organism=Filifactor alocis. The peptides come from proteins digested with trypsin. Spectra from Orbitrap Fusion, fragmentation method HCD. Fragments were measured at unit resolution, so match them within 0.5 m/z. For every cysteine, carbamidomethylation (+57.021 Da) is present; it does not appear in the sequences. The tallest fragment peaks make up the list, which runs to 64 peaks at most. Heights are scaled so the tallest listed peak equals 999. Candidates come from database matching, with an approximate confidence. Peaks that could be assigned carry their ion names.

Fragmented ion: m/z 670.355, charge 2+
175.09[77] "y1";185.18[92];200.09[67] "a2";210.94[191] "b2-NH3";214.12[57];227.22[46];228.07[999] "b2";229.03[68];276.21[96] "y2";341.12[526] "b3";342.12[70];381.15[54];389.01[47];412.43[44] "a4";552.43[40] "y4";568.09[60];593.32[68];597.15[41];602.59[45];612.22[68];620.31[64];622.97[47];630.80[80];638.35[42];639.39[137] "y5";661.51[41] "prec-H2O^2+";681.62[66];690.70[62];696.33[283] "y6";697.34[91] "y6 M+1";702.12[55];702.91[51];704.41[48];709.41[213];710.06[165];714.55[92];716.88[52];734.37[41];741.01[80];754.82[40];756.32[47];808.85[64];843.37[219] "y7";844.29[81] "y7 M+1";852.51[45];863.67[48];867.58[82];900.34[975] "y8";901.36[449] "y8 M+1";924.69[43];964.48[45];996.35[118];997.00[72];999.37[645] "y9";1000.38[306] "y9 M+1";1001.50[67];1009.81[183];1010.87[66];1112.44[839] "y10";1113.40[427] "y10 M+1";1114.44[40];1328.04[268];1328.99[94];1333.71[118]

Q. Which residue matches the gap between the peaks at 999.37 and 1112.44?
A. Subtraction gives 113.07, which matches the residue mass of leucine or isoleucine (L/I) (113.08).

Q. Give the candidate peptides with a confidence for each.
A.
- VQLVGFGSFETR 0.99

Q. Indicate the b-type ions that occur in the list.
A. b2 and b3.

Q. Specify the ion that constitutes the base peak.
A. It is b2 at m/z 228.07: the first 2 residues (VQ), charge 1+.

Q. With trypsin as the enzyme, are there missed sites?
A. None were missed.